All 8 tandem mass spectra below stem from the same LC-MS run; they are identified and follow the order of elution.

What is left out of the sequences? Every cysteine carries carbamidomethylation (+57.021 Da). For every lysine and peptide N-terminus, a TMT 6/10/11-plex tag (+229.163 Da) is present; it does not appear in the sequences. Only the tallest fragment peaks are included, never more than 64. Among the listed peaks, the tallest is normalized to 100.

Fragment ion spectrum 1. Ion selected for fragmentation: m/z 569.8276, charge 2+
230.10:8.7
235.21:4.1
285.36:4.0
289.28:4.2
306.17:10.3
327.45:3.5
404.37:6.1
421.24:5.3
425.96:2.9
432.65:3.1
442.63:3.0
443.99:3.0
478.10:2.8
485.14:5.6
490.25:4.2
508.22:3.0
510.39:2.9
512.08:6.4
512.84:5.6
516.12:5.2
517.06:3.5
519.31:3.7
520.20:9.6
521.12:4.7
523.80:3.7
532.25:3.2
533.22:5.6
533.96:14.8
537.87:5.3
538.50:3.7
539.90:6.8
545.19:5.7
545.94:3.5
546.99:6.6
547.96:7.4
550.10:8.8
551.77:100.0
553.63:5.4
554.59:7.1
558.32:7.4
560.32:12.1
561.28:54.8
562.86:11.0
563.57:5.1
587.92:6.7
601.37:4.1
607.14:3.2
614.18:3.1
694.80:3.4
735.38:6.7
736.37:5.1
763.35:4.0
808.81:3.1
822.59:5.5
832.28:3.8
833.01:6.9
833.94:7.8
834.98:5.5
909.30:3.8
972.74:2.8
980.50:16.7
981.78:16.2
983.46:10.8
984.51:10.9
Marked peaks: 520.20 (y3) | 532.25 (b4) | 763.35 (b7) | 601.37 (b5-H2O) | 289.28 (a1) | 561.28 (precursor-H2O^2)
What it could be:
1. SSAGSGSK (prob. 0.90)
Formula: C41[13C]8H85N11[15N]2O17
Theoretical neutral mass: 1137.6395 Da
Species: Mus musculus

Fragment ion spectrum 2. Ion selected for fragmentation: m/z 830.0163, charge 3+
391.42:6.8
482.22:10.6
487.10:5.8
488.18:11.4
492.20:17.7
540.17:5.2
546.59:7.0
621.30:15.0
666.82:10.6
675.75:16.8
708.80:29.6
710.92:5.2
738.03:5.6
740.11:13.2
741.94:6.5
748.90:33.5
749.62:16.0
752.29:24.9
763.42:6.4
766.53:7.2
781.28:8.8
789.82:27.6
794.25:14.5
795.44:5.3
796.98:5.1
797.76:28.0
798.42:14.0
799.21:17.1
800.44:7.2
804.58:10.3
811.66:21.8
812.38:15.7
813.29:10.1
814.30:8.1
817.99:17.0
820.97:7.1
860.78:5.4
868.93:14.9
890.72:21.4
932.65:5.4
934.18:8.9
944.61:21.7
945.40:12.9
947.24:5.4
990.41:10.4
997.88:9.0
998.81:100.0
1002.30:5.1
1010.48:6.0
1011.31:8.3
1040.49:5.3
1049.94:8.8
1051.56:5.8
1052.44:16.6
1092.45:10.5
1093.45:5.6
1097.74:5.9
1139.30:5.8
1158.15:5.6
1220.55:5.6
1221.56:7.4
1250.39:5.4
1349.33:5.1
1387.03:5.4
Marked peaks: 492.20 (y4) | 621.30 (y5) | 752.29 (y6) | 1010.48 (y8) | 1139.30 (y9) | 487.10 (b2) | 763.42 (b4) | 1092.45 (b7) | 1220.55 (b8) | 675.75 (b9^2) | 740.11 (b10^2) | 804.58 (b11^2) | 868.93 (b12^2) | 934.18 (b13^2) | 998.81 (b14^2) | 1040.49 (b15-H2O^2) | 1093.45 (b7 iso1)
What it could be:
1. QEEM(+15.99)NSQQEEEEMETDTR (prob. 0.90)
Formula: C93[13C]4H155N26[15N]O45S2
Theoretical neutral mass: 2487.0216 Da
Species: Mus musculus

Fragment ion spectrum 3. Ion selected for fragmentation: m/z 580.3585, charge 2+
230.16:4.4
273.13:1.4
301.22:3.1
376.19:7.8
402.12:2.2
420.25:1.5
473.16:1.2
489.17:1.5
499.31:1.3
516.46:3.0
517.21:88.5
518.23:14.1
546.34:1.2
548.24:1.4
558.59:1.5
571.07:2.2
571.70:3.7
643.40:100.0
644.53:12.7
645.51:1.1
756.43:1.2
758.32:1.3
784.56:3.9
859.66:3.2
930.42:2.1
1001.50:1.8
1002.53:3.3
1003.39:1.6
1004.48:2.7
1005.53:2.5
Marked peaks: 376.19 (y1) | 546.34 (y3) | 643.40 (y4) | 859.66 (y6) | 301.22 (b1) | 402.12 (b2) | 517.21 (b3) | 784.56 (b6) | 518.23 (b3 iso1) | 644.53 (y4 iso1)
What it could be:
1. ATDPGIK (prob. 0.99)
Formula: C46[13C]8H92N10[15N]2O15
Theoretical neutral mass: 1158.7014 Da

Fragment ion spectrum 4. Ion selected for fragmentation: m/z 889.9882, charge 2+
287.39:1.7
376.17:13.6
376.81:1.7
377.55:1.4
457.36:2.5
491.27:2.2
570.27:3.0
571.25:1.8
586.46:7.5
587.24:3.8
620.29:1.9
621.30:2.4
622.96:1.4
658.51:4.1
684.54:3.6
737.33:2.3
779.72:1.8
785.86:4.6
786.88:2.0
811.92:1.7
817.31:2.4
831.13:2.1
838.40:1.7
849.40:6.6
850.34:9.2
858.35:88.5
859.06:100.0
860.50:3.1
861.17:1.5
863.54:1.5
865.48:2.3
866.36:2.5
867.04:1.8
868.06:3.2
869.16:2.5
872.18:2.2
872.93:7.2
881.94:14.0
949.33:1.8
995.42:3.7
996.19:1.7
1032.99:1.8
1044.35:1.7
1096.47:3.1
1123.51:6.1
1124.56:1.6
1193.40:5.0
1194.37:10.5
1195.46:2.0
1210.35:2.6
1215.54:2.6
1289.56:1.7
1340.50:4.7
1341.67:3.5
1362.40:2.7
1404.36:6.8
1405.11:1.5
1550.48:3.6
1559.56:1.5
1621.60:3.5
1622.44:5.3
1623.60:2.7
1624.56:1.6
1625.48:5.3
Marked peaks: 376.17 (y1) | 586.46 (y3) | 865.48 (b6) | 1193.40 (b9) | 881.94 (precursor-NH3^2)
What it could be:
1. STFGNEEQAPLK (prob. 0.90)
Formula: C73[13C]8H129N17[15N]2O25
Theoretical neutral mass: 1777.9616 Da
Species: Mus musculus

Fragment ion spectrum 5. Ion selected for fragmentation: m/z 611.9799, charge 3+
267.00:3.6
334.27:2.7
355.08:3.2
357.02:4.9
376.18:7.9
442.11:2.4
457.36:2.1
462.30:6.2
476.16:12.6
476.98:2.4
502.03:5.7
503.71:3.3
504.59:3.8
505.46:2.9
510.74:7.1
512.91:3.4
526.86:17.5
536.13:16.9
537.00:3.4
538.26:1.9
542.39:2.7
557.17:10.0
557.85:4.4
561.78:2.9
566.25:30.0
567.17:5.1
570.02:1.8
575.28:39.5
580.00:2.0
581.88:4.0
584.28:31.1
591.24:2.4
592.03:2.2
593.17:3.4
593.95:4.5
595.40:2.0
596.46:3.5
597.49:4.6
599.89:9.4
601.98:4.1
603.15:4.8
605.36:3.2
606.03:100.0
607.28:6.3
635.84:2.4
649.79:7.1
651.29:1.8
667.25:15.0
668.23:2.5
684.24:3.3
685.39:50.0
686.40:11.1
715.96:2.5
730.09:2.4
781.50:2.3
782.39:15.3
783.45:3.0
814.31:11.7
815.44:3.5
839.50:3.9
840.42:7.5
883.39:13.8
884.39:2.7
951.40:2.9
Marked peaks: 376.18 (y1) | 536.13 (y2) | 667.25 (y3) | 782.39 (y4) | 883.39 (y5) | 442.11 (y5^2) | 510.74 (y6^2) | 575.28 (y7^2) | 457.36 (b2) | 685.39 (b4) | 814.31 (b5) | 951.40 (b6) | 476.16 (b6^2) | 526.86 (b7^2) | 584.28 (b8^2) | 566.25 (y7-H2O^2) | 542.39 (a3) | 606.03 (precursor-H2O^3) | 537.00 (y2 iso1) | 686.40 (b4 iso1) | 783.45 (y4 iso1) | 815.44 (b5 iso1) | 884.39 (y5 iso1)
What it could be:
1. NLLDEHTDMCK (prob. 0.99)
Formula: C71[13C]8H130N18[15N]2O25S2
Theoretical neutral mass: 1832.9167 Da

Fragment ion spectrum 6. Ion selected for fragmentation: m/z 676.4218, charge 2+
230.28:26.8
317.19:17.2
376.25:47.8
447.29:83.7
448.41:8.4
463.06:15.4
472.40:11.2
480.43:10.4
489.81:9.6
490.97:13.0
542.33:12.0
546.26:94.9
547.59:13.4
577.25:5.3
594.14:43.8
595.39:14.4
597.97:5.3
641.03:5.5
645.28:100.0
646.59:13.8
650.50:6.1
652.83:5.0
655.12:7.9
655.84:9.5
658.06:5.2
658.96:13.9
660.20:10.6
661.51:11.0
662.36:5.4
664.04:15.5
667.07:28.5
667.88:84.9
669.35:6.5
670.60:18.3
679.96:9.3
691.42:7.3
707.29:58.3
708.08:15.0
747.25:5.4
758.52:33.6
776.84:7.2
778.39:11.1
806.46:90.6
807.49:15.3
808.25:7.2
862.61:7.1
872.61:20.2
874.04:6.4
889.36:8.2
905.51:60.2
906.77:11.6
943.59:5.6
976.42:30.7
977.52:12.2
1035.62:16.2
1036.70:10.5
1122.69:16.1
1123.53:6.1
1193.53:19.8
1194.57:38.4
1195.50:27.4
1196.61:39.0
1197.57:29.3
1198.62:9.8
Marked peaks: 376.25 (y1) | 447.29 (y2) | 546.26 (y3) | 645.28 (y4) | 758.52 (y5) | 872.61 (y6) | 1035.62 (y7) | 317.19 (b1) | 594.14 (b3) | 707.29 (b4) | 806.46 (b5) | 905.51 (b6) | 976.42 (b7) | 577.25 (b3-NH3) | 667.88 (precursor-H2O^2) | 448.41 (y2 iso1) | 807.49 (b5 iso1) | 977.52 (b7 iso1) | 1036.70 (y7 iso1)
What it could be:
1. SYNLVVAK (prob. 0.99)
Formula: C57[13C]8H108N12[15N]2O16
Theoretical neutral mass: 1350.8277 Da
Species: Mus musculus

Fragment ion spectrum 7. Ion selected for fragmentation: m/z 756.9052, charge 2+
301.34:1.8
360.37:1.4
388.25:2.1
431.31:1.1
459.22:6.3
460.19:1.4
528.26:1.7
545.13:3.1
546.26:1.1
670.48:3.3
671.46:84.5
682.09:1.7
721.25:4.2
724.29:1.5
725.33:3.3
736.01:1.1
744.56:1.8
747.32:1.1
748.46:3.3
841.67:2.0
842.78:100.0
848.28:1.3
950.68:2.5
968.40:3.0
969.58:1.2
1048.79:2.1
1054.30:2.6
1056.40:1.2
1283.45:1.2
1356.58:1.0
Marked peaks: 545.13 (y4) | 842.78 (y7) | 1054.30 (y9) | 388.25 (b2) | 459.22 (b3) | 671.46 (b5) | 968.40 (b8) | 950.68 (b8-H2O) | 460.19 (b3 iso1) | 546.26 (y4 iso1) | 969.58 (b8 iso1)
What it could be:
1. ASAPDPSIPWSR (prob. 0.90)
Formula: C65[13C]4H106N17[15N]O20
Theoretical neutral mass: 1511.7935 Da
Species: Mus musculus

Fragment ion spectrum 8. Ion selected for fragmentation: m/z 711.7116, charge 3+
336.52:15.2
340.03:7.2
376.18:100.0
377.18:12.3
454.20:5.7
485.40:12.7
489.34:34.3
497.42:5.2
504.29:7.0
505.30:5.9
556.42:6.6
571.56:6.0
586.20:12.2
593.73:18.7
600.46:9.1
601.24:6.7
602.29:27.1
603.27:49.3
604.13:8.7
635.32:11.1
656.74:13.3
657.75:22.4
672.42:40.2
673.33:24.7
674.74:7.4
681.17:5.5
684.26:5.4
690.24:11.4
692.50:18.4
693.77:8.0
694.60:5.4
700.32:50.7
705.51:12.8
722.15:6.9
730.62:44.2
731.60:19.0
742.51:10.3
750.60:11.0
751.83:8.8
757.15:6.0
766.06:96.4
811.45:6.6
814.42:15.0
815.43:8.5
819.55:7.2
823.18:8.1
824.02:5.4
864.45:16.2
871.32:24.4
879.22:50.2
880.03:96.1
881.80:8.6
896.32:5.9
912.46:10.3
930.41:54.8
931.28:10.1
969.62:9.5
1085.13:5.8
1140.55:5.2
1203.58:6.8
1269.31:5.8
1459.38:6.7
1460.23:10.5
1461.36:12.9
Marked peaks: 376.18 (y1) | 489.34 (y2) | 603.27 (y3) | 750.60 (y4) | 864.45 (y5) | 497.42 (y6^2) | 1203.58 (y8) | 602.29 (y8^2) | 930.41 (b7) | 1140.55 (b9) | 635.32 (b10^2) | 692.50 (b11^2) | 766.06 (b12^2) | 823.18 (b13^2) | 879.22 (b14^2) | 811.45 (b6-H2O) | 912.46 (b7-H2O) | 377.18 (y1 iso1) | 604.13 (y3 iso1) | 931.28 (b7 iso1)
What it could be:
1. GQDPDSTPLENFNIK (prob. 0.99)
Formula: C88[13C]8H151N21[15N]2O31
Theoretical neutral mass: 2132.1155 Da

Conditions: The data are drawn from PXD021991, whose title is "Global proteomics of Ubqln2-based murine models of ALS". The study covers Homo sapiens and Mus musculus. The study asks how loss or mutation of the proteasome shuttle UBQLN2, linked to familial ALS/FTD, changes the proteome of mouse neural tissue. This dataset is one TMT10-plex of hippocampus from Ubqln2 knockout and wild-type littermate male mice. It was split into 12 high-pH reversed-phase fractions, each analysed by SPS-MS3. Sample details: material: hippocampus; tmt channels: Ubqln2 knockout and wild type littermates mixed; method: TMT10-plex SPS-MS3, Orbitrap Fusion; fraction: 3. Proteolysis: trypsin. The spectra were recorded with CID fragmentation. MS2 resolution: low (0.5 m/z tolerance).